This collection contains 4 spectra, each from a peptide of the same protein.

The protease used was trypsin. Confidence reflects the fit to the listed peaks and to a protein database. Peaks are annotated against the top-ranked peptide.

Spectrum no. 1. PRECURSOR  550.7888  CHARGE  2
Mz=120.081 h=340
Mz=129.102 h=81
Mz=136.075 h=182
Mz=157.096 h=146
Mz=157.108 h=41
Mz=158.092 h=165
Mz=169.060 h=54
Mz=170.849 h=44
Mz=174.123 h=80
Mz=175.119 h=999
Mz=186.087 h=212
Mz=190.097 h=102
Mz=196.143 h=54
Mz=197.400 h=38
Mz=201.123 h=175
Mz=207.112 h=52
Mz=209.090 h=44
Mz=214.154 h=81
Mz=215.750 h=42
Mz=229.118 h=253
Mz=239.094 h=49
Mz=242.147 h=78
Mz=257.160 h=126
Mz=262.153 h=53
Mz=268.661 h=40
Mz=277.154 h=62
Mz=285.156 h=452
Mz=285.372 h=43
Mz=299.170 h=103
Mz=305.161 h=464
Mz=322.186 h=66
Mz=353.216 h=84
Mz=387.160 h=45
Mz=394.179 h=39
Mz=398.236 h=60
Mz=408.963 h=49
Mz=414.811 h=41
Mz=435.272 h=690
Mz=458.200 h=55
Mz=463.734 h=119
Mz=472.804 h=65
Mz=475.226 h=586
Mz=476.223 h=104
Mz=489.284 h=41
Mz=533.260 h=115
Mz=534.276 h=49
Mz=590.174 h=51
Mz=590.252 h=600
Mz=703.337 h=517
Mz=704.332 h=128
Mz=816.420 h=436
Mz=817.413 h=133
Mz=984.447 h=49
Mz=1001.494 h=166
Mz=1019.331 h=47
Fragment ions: 175.119 y1 +R | 475.226 y4 +AND | 590.252 y5 +D | 703.337 y6 +L | 816.420 y7 +L | 1001.494 y9 +GQ | 157.096 b2 +VG | 285.156 b3 +Q | 398.236 b4 +L | 157.108 y1-H2O | 158.092 y1-NH3 | 387.160 y3-NH3 | 458.200 y4-NH3 | 463.734 y8-H2O²⁺ | 129.102 a2 | 257.160 a3 | 186.087 GQ internal | 201.123 LD-CO internal | 214.154 QL-CO internal | 229.118 LD internal | 242.147 QL internal | 299.170 GQL internal
Top hit: VGQLLDANDR (99%)

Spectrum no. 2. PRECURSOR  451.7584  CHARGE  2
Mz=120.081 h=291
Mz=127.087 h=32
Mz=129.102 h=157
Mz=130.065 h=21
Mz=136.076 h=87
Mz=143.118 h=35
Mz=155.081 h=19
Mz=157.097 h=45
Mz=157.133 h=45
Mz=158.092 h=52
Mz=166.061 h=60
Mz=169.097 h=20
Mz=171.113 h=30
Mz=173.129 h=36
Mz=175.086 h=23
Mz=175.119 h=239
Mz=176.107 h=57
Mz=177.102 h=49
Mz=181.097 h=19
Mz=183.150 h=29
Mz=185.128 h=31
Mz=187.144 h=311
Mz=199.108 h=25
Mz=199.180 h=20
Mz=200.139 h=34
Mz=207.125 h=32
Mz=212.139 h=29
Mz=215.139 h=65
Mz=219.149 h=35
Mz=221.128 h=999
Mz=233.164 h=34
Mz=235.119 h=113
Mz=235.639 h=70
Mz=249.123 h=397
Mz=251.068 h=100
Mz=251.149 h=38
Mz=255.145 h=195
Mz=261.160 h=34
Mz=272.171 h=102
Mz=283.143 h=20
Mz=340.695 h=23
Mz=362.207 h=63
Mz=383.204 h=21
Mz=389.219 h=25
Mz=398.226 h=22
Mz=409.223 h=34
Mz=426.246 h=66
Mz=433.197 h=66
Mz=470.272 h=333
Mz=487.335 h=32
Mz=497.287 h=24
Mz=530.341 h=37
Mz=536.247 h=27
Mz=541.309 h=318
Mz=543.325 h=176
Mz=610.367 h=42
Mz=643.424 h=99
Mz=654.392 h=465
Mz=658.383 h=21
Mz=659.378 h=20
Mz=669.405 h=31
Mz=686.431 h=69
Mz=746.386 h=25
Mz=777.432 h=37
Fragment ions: 175.119 y1 +R | 272.171 y2 +P | 470.272 y4 +PT | 235.639 y4²⁺ | 541.309 y5 +A | 654.392 y6 +L | 249.123 b2 +TF | 362.207 b3 +L | 158.092 y1-NH3 | 255.145 y2-NH3 | 221.128 a2 | 157.133 LA-CO internal | 169.097 AP internal | 171.113 PT-CO internal | 181.097 PT-H2O internal | 185.128 LA internal | 199.108 PT internal | 233.164 FL-CO internal | 261.160 FL internal | 120.081 imm. F
Top hit: TFLAPTPR (99%)

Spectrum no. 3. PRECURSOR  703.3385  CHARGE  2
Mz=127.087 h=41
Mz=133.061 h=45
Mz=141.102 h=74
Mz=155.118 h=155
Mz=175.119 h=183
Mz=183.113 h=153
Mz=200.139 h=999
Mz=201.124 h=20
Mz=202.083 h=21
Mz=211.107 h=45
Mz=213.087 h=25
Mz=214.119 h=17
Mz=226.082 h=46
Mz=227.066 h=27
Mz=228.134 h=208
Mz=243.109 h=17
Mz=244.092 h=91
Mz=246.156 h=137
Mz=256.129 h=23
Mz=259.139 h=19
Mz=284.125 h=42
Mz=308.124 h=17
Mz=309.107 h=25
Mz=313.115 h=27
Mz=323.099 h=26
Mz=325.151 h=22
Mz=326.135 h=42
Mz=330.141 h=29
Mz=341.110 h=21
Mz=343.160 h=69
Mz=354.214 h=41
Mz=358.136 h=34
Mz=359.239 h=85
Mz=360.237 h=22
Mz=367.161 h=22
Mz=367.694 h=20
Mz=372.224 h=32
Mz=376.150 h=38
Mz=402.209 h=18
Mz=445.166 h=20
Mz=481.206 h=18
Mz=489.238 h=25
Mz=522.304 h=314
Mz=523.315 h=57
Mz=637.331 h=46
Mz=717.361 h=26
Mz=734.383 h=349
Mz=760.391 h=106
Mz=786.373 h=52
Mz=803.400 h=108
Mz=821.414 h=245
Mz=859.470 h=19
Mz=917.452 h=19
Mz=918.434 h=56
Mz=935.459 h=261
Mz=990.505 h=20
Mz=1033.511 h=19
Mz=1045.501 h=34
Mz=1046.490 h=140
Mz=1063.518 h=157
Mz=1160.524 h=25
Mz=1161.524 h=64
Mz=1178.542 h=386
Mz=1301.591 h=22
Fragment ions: 175.119 y1 +R | 246.156 y2 +A | 359.239 y3 +I | 522.304 y4 +Y | 637.331 y5 +D | 734.383 y6 +P | 367.694 y6²⁺ | 821.414 y7 +S | 935.459 y8 +N | 1063.518 y9 +Q | 1178.542 y10 +D | 228.134 b2 +NI | 343.160 b3 +D | 1160.524 b10 | 717.361 y6-NH3 | 803.400 y7-H2O | 402.209 y7-H2O²⁺ | 917.452 y8-H2O | 918.434 y8-NH3 | 1045.501 y9-H2O | 1046.490 y9-NH3 | 1161.524 y10-NH3 | 211.107 b2-NH3 | 325.151 b3-H2O | 326.135 b3-NH3 | 200.139 a2 | 202.083 NS internal | 213.087 PD internal | 243.109 QN internal | 244.092 DQ internal | 330.141 QNS internal | 358.136 DQN internal | 376.150 PDY internal | 445.166 DQNS internal | 489.238 PDYI internal
Top hit: NIDQNSPDYIAR (99%)

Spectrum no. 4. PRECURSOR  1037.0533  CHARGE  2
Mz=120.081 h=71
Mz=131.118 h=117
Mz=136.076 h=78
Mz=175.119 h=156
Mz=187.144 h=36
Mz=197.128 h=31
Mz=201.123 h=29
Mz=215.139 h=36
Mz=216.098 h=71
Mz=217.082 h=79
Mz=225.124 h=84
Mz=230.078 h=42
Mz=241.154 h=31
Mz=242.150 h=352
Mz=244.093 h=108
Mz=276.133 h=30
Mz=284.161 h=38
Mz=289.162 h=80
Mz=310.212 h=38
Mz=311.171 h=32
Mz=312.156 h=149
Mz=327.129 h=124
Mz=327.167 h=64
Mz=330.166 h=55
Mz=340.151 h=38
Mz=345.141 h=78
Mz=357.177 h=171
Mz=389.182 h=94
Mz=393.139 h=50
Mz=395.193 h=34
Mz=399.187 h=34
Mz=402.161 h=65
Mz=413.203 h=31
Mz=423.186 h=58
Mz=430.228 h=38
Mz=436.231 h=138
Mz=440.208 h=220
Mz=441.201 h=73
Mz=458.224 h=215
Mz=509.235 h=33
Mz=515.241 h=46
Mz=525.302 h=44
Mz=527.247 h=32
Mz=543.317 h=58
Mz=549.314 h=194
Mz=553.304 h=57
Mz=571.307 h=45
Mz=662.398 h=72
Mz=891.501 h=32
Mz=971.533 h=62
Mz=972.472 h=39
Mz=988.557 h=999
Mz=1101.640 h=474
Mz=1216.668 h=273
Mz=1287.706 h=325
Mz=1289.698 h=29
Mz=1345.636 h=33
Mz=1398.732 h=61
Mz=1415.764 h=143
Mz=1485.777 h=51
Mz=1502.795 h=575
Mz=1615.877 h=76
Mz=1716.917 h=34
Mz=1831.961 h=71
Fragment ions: 175.119 y1 +R | 289.162 y2 +N | 436.231 y3 +F | 549.314 y4 +L | 662.398 y5 +I | 891.501 y7 +TQ | 988.557 y8 +P | 1101.640 y9 +I | 1216.668 y10 +D | 1287.706 y11 +A | 1415.764 y12 +Q | 1502.795 y13 +S | 1615.877 y14 +I | 1716.917 y15 +T | 1831.961 y16 +D | 242.150 b2 +LQ | 357.177 b3 +D | 458.224 b4 +T | 571.307 b5 +I | 971.533 y8-NH3 | 1398.732 y12-NH3 | 1485.777 y13-NH3 | 225.124 b2-NH3 | 340.151 b3-NH3 | 441.201 b4-NH3 | 430.228 a4 | 543.317 a5 | 187.144 TI-CO internal | 197.128 TI-H2O internal | 201.123 IS internal | 215.139 TI internal | 216.098 SQ internal | 217.082 DT internal | 244.093 QD internal | 312.156 DTI-H2O internal | 327.129 QDT-H2O internal | 327.167 PTQ internal | 330.166 DTI internal | 345.141 QDT internal | 402.161 SQAD internal | 120.081 imm. F
Top hit: LQDTISQADIPTQILFNR (99%)

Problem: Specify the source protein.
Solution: PCI domain-containing protein (PTSG_08410, F2UJL6, Salpingoeca rosetta).

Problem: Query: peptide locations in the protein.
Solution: NIDQNSPDYIAR (428-439), TFLAPTPR (481-488), LQDTISQADIPTQILFNR (581-598), VGQLLDANDR (843-852).

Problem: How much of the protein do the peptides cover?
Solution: The sequence coverage is 48 of 915 residues, equal to 5%.